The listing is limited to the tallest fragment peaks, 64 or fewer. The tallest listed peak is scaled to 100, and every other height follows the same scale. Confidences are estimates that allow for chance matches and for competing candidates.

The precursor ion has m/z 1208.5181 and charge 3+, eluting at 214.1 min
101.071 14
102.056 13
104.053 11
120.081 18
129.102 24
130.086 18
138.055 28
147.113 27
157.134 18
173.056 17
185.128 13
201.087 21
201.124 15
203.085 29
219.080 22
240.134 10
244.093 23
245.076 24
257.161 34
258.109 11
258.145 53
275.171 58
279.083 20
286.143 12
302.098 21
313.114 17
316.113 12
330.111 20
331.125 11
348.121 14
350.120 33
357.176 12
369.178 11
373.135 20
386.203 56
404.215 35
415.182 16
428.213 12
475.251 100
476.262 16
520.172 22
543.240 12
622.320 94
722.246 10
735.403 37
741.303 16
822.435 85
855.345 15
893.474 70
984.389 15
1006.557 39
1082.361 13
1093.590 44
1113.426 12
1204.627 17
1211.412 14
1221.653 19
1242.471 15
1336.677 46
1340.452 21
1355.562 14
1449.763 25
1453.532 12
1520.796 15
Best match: ALGGEDS(+79.97)ENEEELGDEAMM(+15.99)ALDQSLASLFAEQK - uncertain, 55%; else ALGGEDS(+79.97)ENEEELGDEAM(+15.99)MALDQSLASLFAEQK - uncertain, 45%
Positional isomers that this scan does not fully resolve.
Interpreted peaks (first sequence):
101.071 14 immonium Q
102.056 13 immonium E
104.053 11 immonium M
120.081 18 immonium F
129.102 24 y_1-H2O
130.086 18 y_1-NH3
138.055 28 unassigned
147.113 27 y_1
157.134 18 a_2
173.056 17 internal GD
185.128 13 b_2
201.087 21 internal EA
201.124 15 internal SL
203.085 29 internal AM
219.080 22 internal M(+15.99)A
240.134 10 unassigned
244.093 23 internal EN
245.076 24 internal ED
257.161 34 y_2-H2O
258.109 11 internal EQ
258.145 53 y_2-NH3
275.171 58 y_2
279.083 20 internal MM(+15.99)
286.143 12 unassigned
302.098 21 internal GED
313.114 17 internal DQS-H2O
316.113 12 internal DEA
330.111 20 unassigned
331.125 11 internal DQS
348.121 14 unassigned
350.120 33 internal AMM(+15.99)
357.176 12 internal LDQ
369.178 11 unassigned
373.135 20 internal ENE
386.203 56 y_3-H2O
404.215 35 y_3
415.182 16 internal ELGD
428.213 12 b_5
475.251 100 y_4
476.262 16 unassigned
520.172 22 unassigned
543.240 12 b_6
622.320 94 y_5
722.246 10 unassigned
735.403 37 y_6
741.303 16 b_8-H3PO4
822.435 85 y_7
855.345 15 b_9-H3PO4
893.474 70 y_8
984.389 15 b_10-H3PO4
1006.557 39 y_9
1082.361 13 b_10
1093.590 44 y_10
1113.426 12 b_11-H3PO4
1204.627 17 y_11-NH3
1211.412 14 b_11
1221.653 19 y_11
1242.471 15 b_12-H3PO4
1336.677 46 y_12
1340.452 21 b_12
1355.562 14 b_13-H3PO4
1449.763 25 y_13
1453.532 12 b_13
1520.796 15 y_14

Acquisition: The sample comes from Homo sapiens. Conditions of this sample: health: multiple myeloma; strain: AMO-1; extract: phosphopeptide enrichment (Fe3+-IMAC). Protein cleavage by trypsin. The peptide ions were fragmented by HCD; the mass spectrometer was Q Exactive Plus.